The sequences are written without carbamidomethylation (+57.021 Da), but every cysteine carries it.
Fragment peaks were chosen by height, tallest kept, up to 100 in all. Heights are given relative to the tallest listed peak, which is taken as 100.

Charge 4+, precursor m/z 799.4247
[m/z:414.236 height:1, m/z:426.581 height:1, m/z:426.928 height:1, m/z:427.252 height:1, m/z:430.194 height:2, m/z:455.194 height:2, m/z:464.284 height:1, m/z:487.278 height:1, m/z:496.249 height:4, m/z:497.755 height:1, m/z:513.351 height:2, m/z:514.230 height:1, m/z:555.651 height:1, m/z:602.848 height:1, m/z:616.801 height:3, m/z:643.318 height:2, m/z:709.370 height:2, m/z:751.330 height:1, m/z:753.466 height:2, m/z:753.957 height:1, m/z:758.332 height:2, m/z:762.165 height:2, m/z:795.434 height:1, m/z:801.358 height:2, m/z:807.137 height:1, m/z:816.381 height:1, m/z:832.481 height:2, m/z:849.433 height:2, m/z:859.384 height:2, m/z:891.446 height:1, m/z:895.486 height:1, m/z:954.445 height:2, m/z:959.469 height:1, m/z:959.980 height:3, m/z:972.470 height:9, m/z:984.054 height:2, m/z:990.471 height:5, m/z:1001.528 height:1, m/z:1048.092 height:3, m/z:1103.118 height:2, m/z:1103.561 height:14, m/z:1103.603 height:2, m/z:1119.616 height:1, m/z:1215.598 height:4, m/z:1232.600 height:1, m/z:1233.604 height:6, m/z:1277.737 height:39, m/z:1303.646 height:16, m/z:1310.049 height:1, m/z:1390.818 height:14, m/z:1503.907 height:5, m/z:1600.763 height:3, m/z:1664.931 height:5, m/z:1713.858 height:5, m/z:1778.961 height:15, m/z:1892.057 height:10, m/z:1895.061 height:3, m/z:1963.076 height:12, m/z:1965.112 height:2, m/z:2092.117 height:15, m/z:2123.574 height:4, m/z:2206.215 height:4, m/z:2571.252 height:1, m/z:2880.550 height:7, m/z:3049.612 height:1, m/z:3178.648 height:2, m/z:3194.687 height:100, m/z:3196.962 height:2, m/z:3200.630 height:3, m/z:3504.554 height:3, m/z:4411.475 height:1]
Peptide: no reliable match
Precursor neutral mass: 3193.670 Da

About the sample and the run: The sample comes from Mus musculus. Sample conditions: material: kidney. The peptides result from digestion with trypsin. Instrument used: timsTOF Pro. Where isotope peaks gave a fragment's charge, it was converted to its singly charged m/z.